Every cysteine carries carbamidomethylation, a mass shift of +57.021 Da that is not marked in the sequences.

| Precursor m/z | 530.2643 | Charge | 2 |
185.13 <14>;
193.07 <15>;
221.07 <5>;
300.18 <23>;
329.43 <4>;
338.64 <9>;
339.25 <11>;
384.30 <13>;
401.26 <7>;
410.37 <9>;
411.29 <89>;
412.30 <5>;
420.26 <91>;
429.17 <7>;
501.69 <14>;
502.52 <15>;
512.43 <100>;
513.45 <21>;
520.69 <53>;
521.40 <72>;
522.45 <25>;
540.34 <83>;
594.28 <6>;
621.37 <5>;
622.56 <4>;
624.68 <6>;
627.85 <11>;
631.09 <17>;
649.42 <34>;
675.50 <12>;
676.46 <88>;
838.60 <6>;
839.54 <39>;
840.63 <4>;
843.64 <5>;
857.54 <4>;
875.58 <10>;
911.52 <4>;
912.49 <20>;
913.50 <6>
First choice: GYYK[+8.0142]EPER[+10.0083] - confident, 99%
PTMs: a heavy SILAC label on K4 and a heavy SILAC label on R8
Elemental formula: C35[13C]12H68N6[15N]6O15
Calculated monoisotopic mass: 1058.5152 Da
Error: -1.1 ppm
Share of listed intensity explained: 60%
Cleavages seen: 5 of 7
Protein: Putative long chain fatty acid-CoA ligase VraA (NWMN_2506, A0A0H3KAL4)
Position in protein: 387-394
What each peak is:
m/z 185.13: y1
m/z 193.07: a2
m/z 221.07: b2
m/z 338.64: y5++
m/z 384.30: b3
m/z 411.29: y3
m/z 412.30: y3 M+1
m/z 420.26: y6++
m/z 521.40: prec-H2O++
m/z 540.34: y4
m/z 621.37: a5
m/z 649.42: b5
m/z 676.46: y5
m/z 839.54: y6
m/z 840.63: y6 M+1
m/z 857.54: b7-H2O
m/z 875.58: b7

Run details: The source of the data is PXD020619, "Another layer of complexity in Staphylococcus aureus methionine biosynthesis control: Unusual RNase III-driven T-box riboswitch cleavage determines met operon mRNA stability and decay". Sample: Staphylococcus aureus subsp. aureus str. Newman. Conditions of this sample: strain: Newman; material: cells; medium: chemically defined medium without methionine; treatment: methionine addition after methionine deprivation; dose: 10 mM methionine. Digestion of the proteins employed trypsin. Fragment tolerance: 0.5 m/z.